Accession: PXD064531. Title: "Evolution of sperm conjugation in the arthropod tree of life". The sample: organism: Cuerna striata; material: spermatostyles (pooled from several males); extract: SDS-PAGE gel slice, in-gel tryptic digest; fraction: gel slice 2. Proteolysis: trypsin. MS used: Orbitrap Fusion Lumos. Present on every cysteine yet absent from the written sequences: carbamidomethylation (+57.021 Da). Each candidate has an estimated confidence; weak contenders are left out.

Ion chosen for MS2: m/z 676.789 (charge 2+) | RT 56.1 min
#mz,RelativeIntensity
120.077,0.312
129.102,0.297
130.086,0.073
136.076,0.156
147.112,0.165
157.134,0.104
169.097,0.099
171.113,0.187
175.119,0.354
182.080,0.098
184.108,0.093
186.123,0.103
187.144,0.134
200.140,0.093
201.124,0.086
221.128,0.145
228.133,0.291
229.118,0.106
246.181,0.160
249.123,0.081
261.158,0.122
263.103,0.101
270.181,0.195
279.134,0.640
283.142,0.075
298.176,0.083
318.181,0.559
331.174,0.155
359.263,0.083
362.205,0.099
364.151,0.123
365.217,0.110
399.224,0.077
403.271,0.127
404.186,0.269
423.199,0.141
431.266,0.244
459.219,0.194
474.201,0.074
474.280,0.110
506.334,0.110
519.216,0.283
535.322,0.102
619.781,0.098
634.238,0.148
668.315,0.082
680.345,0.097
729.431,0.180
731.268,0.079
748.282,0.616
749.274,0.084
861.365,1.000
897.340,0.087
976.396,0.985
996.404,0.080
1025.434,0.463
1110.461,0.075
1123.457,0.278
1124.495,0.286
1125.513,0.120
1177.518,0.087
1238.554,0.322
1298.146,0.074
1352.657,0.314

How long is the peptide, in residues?
Residue count: 12.

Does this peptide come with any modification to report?
No, nothing to report.

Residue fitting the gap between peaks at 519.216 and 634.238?
gap=115.022; residue=aspartate (D); residue mass=115.027

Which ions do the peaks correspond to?
mz,ion
120.077,imm F
175.119,y1
364.151,int(TFD)
404.186,y3
474.201,b5-H2O
519.216,y4
634.238,y5
748.282,y6
861.365,y7
976.396,y8
1123.457,y9

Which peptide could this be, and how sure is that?
AGTFDLNDDNDR (0.99)

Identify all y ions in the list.
y1, y3, y4, y5, y6, y7, y8 and y9.

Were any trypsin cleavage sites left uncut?
No site was missed.